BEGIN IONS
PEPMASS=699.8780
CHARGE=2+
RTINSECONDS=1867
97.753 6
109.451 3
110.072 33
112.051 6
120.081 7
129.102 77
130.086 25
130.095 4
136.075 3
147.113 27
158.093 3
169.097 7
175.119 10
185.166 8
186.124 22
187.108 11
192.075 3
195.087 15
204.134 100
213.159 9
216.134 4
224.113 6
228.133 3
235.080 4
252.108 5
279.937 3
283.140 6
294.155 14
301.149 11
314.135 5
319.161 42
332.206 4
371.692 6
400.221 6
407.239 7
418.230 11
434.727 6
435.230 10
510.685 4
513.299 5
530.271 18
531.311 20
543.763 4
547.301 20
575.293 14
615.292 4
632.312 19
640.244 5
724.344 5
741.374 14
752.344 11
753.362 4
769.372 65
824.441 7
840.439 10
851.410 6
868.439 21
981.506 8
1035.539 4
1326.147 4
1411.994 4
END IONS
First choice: (pyro)-QLVNHGHVLVDGK
Conf.: 0.99
Elemental formula: C62H99N19O18; Calculated mass: 1397.7415 Da; Bonds covered: 8 of 12; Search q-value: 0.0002; Organism: Priestia megaterium; Measured neutral mass: 1397.741 Da; Stretches of unproven order: Q1-H5
Ion assignments: [(110.072, "imm(H)"), (129.102, "y1-H2O+"), (130.086, "y1-NH3+"), (147.113, "y1+"), (185.166, "int LV-CO"), (186.124, "y2-H2O+"), (187.108, "y2-NH3+"), (195.087, "int HG"), (204.134, "y2+"), (213.159, "int LV"), (224.113, "int NH-CO"), (252.108, "int NH"), (294.155, "int GHV"), (301.149, "y3-H2O+"), (319.161, "y3+"), (400.221, "y4-H2O+"), (407.239, "int GHVL"), (418.230, "y4+"), (434.727, "b8++"), (513.299, "y5-H2O+"), (531.311, "y5+"), (547.301, "a5+"), (575.293, "b5+"), (615.292, "b6-NH3+"), (632.312, "b6+"), (741.374, "a7+"), (752.344, "b7-NH3+"), (769.372, "b7+"), (851.410, "b8-NH3+"), (868.439, "b8+")]

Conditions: The biological material was derived from Priestia megaterium NBRC 15308 = ATCC 14581. Sample conditions: strain: NBRC 15308 (ATCC 14581). Protease used: trypsin. Data acquired on Q Exactive.